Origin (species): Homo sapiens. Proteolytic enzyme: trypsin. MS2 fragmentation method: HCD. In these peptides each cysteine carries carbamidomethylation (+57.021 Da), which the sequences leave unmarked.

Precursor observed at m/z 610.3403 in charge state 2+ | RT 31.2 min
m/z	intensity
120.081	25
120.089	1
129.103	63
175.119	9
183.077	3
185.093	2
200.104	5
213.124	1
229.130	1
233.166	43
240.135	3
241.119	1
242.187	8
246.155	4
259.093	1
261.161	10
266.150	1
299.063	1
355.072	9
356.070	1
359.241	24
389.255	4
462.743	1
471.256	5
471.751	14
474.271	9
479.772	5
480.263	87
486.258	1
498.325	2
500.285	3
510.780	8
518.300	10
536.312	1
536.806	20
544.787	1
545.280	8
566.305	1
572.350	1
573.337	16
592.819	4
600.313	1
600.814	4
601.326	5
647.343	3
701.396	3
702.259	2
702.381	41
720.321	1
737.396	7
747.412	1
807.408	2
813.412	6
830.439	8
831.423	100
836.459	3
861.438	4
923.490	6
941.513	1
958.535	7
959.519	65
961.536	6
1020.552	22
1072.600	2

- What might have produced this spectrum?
  FLKEEVN[Deamidated]IAR
Reliability: 0.99

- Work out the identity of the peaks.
  y1	175.119
y2	246.155
y3	359.241
y4	474.271
y5	573.337
y6	702.381
y7	831.423
y8	959.519
y8++	480.263
y9	1072.600
y9++	536.806
b2	261.161
b3	389.255
b4	518.300
b5	647.343
b7	861.438
y2-NH3	229.130
y7-H2O	813.412
y8-H2O	941.513
y8-H2O++	471.256
y8-NH3++	471.751
b4-H2O	500.285
a2	233.166
int(LK)	242.187
int(EE)	259.093
int(KEEV)	486.258
F immonium	120.081

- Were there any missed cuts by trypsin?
  Yes, 1: after K3.